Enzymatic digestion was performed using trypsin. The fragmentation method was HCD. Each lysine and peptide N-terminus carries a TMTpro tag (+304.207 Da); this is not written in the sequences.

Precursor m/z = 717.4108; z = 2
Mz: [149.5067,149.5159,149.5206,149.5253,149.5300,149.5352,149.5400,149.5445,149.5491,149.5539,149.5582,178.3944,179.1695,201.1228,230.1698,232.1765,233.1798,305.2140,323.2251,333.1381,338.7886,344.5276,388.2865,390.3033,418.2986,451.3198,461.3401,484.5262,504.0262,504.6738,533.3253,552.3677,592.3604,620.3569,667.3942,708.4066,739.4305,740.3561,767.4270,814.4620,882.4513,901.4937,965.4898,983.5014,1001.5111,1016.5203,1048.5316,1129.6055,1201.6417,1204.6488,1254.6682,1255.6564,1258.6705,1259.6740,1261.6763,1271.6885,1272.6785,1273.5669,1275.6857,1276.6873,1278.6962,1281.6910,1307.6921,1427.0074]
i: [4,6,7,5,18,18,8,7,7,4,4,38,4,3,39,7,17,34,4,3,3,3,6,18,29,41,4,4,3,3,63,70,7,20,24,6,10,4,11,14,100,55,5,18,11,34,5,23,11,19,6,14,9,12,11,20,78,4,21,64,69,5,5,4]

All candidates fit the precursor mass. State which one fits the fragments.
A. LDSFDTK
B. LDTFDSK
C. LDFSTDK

A fits best.

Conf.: firm
Peak annotations: 451.3198 -> y1+, 552.3677 -> y2+, 667.3942 -> y3+, 814.4620 -> y4+, 901.4937 -> y5+, 1016.5203 -> y6+, 418.2986 -> b1+, 533.3253 -> b2+, 620.3569 -> b3+, 767.4270 -> b4+, 882.4513 -> b5+, 983.5014 -> b6+, 965.4898 -> b6-H2O+, 390.3033 -> a1+, 592.3604 -> a3+, 739.4305 -> a4+, 708.4066 -> parent-H2O++, 305.2140 -> whole tag